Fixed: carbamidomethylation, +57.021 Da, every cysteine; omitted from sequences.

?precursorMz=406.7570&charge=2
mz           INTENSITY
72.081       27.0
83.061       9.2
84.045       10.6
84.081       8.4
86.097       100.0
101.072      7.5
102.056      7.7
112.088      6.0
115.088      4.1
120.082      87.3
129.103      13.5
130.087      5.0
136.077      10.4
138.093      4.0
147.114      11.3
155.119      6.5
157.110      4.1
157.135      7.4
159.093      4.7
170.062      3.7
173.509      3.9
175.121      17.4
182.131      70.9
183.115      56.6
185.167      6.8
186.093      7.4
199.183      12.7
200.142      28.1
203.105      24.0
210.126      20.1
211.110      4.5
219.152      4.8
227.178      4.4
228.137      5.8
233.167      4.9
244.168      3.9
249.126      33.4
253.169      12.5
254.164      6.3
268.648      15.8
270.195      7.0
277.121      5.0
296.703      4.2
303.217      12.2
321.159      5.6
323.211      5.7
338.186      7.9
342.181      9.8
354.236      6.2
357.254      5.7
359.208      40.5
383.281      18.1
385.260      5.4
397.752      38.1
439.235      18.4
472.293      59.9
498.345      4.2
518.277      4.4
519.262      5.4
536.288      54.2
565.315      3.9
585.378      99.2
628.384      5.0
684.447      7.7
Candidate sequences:
1. QVLIRPS (tentative, 50%)
2. QVLLRPS (tentative, 50%)
I/L variants: identical fragment masses.
Identified fragments for the leading candidate: 72.081 -> Imm-V | 84.045 -> Imm-Q-NH3 | 86.097 -> Imm-L/I | 101.072 -> a1 | 112.088 -> Imm-R-NH3 | 199.183 -> int. LI-CO | 200.142 -> a2 | 203.105 -> y2 | 210.126 -> b2-H2O | 211.110 -> b2-NH3 | 227.178 -> int. LI | 228.137 -> b2 | 254.164 -> int. RP | 270.195 -> int. IR | 296.703 -> b5-H2O 2+ | 323.211 -> b3-H2O | 342.181 -> y3-NH3 | 354.236 -> b6 2+ | 359.208 -> y3 | 383.281 -> int. LIR | 397.752 -> p-H2O 2+ | 472.293 -> y4 | 585.378 -> y5 | 684.447 -> y6

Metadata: Derived from Saccharomyces cerevisiae. The sample: method: nano C18 LC, Orbitrap Fusion DDA, label-free. The sample was digested using trypsin. Fragmentation used: HCD.